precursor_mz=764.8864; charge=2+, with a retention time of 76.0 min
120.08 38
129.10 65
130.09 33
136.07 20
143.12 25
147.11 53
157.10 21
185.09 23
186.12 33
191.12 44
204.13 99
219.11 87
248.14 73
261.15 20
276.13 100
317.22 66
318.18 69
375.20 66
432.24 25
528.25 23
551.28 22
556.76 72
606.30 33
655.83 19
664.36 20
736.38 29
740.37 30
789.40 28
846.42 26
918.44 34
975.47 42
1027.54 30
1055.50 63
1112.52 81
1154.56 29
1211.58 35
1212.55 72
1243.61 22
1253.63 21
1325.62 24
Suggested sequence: AFVVH[Carbamidomethyl]ELEDDLGK (50%); else AFVVHE[Carbamidomethyl]LEDDLGK (20%)
These differ only in where the modification sits.
Measured neutral mass: 1527.758 Da
Peaks accounted for (best match):
120.08,immonium F
129.10,y1-H2O
130.09,y1-NH3
147.11,y1
186.12,y2-H2O
191.12,a2
204.13,y2
219.11,b2
317.22,y3
318.18,b3
432.24,y4
556.76,y9++
606.30,y10++
655.83,y11++
740.37,b6
789.40,y7
918.44,y8
1112.52,y9
1211.58,y10
1212.55,b10
1325.62,b11

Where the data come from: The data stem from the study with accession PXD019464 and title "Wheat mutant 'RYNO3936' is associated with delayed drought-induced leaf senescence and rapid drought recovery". The analysed material came from Triticum aestivum. Experimental condition: material: leaf. Digestion was done with trypsin. MS instrument: Orbitrap Fusion.